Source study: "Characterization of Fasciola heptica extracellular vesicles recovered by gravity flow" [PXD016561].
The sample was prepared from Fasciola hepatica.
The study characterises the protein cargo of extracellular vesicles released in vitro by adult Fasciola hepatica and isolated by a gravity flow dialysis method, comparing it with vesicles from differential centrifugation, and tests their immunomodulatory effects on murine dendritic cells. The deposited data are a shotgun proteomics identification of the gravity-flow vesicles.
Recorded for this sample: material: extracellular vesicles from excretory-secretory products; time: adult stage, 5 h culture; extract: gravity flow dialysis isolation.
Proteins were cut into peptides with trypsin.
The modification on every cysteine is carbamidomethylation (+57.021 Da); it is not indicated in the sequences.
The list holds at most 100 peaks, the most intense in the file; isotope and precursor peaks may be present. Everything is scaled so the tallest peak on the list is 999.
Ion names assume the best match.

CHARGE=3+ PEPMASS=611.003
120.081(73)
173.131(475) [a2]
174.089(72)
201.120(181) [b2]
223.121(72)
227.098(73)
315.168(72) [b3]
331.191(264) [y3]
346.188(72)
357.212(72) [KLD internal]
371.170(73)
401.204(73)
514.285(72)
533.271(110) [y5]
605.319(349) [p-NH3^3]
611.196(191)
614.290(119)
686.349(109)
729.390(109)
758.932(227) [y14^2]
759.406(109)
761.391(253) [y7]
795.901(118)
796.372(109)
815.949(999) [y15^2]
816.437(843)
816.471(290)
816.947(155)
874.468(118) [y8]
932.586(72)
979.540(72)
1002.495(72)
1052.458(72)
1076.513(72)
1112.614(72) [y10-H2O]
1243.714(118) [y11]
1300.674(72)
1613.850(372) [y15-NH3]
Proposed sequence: TVNSSVIQKLDLMAPSK (0.90)
Modified residues: none | Intensity explained: 54% | Bond coverage: 7 of 16 | Organism: Fasciola hepatica | Measured neutral mass: 1829.987 Da